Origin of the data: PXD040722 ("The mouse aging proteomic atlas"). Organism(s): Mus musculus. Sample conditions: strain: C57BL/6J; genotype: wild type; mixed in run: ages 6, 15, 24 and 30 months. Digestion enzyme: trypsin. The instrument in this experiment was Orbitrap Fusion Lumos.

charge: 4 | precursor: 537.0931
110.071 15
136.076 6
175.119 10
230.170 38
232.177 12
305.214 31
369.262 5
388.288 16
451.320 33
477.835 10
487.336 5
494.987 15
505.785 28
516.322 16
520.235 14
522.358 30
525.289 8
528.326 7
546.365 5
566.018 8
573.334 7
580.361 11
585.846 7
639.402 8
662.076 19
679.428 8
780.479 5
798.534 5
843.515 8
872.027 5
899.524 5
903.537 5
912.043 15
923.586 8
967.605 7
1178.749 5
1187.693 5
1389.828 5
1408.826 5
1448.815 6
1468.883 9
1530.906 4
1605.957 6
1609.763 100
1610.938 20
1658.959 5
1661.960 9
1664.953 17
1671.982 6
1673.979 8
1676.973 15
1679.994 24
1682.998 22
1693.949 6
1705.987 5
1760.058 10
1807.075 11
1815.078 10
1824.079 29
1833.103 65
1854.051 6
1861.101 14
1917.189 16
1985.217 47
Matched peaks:
y1: 451.320
tag ion: 305.214
y2: 522.358
imm. H: 110.071
y3 2+: 477.835
b3: 967.605
y7: 1408.826
y5: 1178.749
y4 2+: 546.365
b1 2+: 369.262
Likeliest peptide: [TMTpro]-K[TMTpro]TESHK[TMTpro]AK[TMTpro]
Conf.: probable, 90%
Modified residues: a TMTpro tag on the N-terminus, a TMTpro tag on K1, a TMTpro tag on K6 and a TMTpro tag on K8; Calculated monoisotopic mass: 2144.3424 Da; Precursor mass error: +0.4 ppm; Explained intensity: 16%; Source protein: Histone H2A type 2-C (H2ac20, Q64523); Residues: 120-127; Precursor neutral mass: 2144.343 Da; Stretches of unproven order: T2-E3